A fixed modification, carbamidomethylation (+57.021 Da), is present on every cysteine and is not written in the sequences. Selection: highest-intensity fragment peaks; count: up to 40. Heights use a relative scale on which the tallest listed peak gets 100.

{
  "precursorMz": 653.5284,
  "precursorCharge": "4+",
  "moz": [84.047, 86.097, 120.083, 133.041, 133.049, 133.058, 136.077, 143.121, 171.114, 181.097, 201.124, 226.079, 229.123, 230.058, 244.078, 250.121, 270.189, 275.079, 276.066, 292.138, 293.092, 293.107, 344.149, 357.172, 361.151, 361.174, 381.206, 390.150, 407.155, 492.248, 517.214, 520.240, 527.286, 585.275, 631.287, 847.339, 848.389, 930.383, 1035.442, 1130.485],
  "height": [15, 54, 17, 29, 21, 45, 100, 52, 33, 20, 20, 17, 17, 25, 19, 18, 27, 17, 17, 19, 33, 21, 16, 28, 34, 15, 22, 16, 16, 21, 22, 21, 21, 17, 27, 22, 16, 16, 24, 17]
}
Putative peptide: GIVEQCCTSICSLYQLENYCN, fairly confident
Calculated mass: 2610.0859 Da
Precursor mass error: -0.5 ppm
Explained intensity: 48%
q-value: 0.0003
Protein: Insulin (INS, P01308)
Protein positions: 90-110
Organism: Homo sapiens
Precursor neutral mass: 2610.084 Da
Stretches of unproven order: G1-I2, V3-Q5, T8-S9, I10-Y19, C20-N21
Peak identities: {"immonium L/I": 86.097, "immonium Y": 136.077, "a2": 143.121, "b2": 171.114, "int SI": 201.124, "y2-NH3": 276.066, "y2": 293.092, "int ENY": 407.155, "int SLYQ": 492.248, "int VEQC": 517.214, "int LENY": 520.240, "b5": 527.286, "b7": 847.339, "b8-H2O": 930.383, "b9": 1035.442, "b10-H2O": 1130.485}

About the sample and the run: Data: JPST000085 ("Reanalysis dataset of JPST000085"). The sample analysed here came from Homo sapiens. Recorded for this sample: strain: 585A1 induced pluripotent stem cell line; material: cells. Cleaved with trypsin. These spectra were measured on TripleTOF 5600.